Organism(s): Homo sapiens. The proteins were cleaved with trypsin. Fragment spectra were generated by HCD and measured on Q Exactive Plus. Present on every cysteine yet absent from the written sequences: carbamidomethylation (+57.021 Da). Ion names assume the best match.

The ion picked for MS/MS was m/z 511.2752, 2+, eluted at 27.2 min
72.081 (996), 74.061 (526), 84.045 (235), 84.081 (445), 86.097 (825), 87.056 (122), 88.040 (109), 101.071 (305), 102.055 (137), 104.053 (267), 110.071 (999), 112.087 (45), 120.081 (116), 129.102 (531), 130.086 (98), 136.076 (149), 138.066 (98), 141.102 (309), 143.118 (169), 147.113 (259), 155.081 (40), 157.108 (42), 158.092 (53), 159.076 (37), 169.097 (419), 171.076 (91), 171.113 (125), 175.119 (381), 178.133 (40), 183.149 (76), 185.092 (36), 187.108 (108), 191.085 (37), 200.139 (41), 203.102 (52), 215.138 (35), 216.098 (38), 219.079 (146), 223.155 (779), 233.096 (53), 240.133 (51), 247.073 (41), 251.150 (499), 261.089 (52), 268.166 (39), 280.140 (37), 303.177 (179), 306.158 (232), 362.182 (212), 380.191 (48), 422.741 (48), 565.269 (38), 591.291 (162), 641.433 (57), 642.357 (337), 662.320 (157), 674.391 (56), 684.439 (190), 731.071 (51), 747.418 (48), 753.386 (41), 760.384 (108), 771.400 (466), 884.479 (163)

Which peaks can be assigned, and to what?
y1+ 175.119
y3+ 303.177
y6+ 642.357
y7+ 771.400
y8+ 884.479
b2+ 251.150
b3+ 380.191
y1-H2O+ 157.108
y1-NH3+ 158.092
y7-H2O+ 753.386
b3-H2O+ 362.182
a2+ 223.155
imm(E-H2O) 84.045
imm(L/I) 86.097
imm(E) 102.055
imm(H) 110.071
imm(R-NH3) 112.087

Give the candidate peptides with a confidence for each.
HIEPELAGR, confident